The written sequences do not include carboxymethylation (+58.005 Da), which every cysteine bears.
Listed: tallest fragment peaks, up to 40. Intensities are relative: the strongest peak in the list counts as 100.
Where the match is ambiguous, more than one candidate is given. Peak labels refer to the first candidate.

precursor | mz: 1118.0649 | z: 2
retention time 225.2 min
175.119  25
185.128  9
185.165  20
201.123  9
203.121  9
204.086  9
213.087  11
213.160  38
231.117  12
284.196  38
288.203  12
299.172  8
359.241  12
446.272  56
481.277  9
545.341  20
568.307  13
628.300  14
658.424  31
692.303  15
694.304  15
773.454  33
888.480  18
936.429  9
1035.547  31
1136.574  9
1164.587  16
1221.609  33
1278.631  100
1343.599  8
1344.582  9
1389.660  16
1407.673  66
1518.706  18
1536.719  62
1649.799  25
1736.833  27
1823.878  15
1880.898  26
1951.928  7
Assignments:
y1 175.119
y2 288.203
y3 359.241
y4 446.272
y5 545.341
y6 658.424
y7 773.454
y8 888.480
y9 1035.547
y10 1164.587
y11 1221.609
y12 1278.631
y13 1407.673
y14 1536.719
y15 1649.799
y16 1736.833
y17 1823.878
y18 1880.898
y19 1951.928
b2 213.160
b3 284.196
y13-H2O 1389.660
y14-H2O 1518.706
b6-H2O 481.277
b7-H2O 568.307
a2 185.165
internal-LA 185.128
internal-SL 201.123
Putative peptide: VLAAGSSLEEGGEFDDLVSALR
Assignment confidence: almost certain
Modified residues: none
Precursor error: +3.8 ppm
Explained intensity: 86%
Protein's organism: Callithrix jacchus
Neutral mass: 2234.115 Da
Order not shown by the fragments: V1-L2

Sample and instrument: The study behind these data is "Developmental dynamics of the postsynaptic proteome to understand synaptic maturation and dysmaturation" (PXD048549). Organisms in this study: Callithrix jacchus and Mus musculus. Recorded for this sample: health: normal; time: adult; extract: postsynaptic density fraction. The enzyme used for digestion was trypsin. MS instrument: Q Exactive HF-X | fragmentation: HCD.